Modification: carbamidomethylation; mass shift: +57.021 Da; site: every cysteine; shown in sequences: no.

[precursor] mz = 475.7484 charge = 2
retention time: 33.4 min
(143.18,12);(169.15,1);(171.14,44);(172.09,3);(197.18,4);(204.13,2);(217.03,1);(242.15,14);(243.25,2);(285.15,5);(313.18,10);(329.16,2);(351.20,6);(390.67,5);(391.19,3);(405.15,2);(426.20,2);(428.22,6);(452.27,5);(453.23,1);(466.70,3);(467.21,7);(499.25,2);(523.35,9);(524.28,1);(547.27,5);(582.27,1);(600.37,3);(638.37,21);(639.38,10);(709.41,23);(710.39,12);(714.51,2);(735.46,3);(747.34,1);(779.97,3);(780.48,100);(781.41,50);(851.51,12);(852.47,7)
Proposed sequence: VAAADATFGK (prob. 0.99)
PTMs: none; Formula: C42H67N11O14; Theoretical neutral mass: 949.4869 Da; Precursor error: -4.9 ppm; Backbone bonds with an ion: 8 of 9; Species: Prymnesium parvum; Neutral mass: 949.482 Da; Residues the ladder does not order: G9-K10
Marked peaks:
- 143.18: a2
- 171.14: b2
- 204.13: y2
- 242.15: b3
- 285.15: a4
- 313.18: b4
- 351.20: y3
- 390.67: y8(2+)
- 428.22: b5
- 452.27: y4
- 453.23: y4+i
- 466.70: p-H2O(2+)
- 499.25: b6
- 523.35: y5
- 524.28: y5+i
- 582.27: b7-H2O
- 600.37: b7
- 638.37: y6
- 639.38: y6+i
- 709.41: y7
- 710.39: y7+i
- 780.48: y8
- 781.41: y8+i
- 851.51: y9
- 852.47: y9+i

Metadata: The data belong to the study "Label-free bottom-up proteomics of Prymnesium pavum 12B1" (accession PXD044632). The sample was sourced from Prymnesium parvum. Experimental condition: strain: 12B1; material: lyophilized cell pellet; extract: tryptic peptides (urea/SDS lysate). Proteins were proteolysed with trypsin. MS2 spectra: CID, acquired on Orbitrap Fusion. Fragment m/z values are accurate only to about 0.5.